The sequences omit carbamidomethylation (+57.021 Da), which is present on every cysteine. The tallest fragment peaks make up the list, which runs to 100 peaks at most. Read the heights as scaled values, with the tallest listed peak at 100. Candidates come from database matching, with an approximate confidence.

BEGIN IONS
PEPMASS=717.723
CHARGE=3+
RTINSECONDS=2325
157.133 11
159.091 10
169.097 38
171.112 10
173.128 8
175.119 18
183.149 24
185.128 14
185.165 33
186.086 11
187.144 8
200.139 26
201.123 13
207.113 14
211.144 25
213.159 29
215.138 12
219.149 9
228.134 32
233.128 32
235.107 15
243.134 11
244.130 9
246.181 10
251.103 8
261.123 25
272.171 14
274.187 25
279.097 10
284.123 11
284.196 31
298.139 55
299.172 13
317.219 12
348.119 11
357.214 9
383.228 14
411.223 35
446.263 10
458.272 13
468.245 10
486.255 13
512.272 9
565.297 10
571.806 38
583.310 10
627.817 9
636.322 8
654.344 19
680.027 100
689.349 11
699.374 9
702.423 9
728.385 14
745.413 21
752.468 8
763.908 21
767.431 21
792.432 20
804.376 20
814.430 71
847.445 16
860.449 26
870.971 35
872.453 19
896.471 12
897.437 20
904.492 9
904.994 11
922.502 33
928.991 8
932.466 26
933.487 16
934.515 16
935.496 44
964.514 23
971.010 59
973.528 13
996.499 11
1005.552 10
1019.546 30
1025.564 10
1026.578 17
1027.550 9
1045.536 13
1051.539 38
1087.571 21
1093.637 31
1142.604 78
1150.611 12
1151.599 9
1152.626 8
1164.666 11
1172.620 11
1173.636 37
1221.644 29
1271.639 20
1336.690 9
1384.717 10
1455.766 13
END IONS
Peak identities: 246.181: y2 | 317.219: y3 | 446.263: y4 | 689.349: y6 | 804.376: y7 | 932.466: y8 | 1045.536: y9 | 1142.604: y10 | 571.806: y10^2 | 1271.639: y11 | 636.322: y11^2 | 1384.717: y12 | 1455.766: y13 | 728.385: y13^2 | 763.908: y14^2 | 814.430: y15^2 | 870.971: y16^2 | 935.496: y17^2 | 971.010: y18^2 | 1019.546: y19^2 | 680.027: y19^3 | 211.144: b2 | 411.223: b4 | 767.431: b8 | 1027.550: y9-H2O | 627.817: y11-NH3^2 | 183.149: a2 | 383.228: a4 | 244.130: internal TAA | 298.139: internal PAE | 357.214: internal IKD | 512.272: internal PAEIT | 583.310: internal PAEITA
Matches:
* IPAEITAALEPIKDNEEAVK | 0.99
Mods: none
Molecular formula: C95H159N23O33
Monoisotopic mass: 2150.1471 Da
Bonds covered: 17 of 19
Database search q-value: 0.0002
From protein: Methylenetetrahydrofolate reductase (LOC107832493, A0A1S4DQY5)
Position in protein: 241-260

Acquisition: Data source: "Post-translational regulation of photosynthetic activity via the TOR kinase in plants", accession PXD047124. Organism(s): Nicotiana benthamiana. Experimental condition: material: leaf; treatment: biotin labelling; time: 30 min; extract: streptavidin enrichment of biotinylated proteins. The peptides result from digestion with trypsin. MS2 spectra: HCD, acquired on Q Exactive.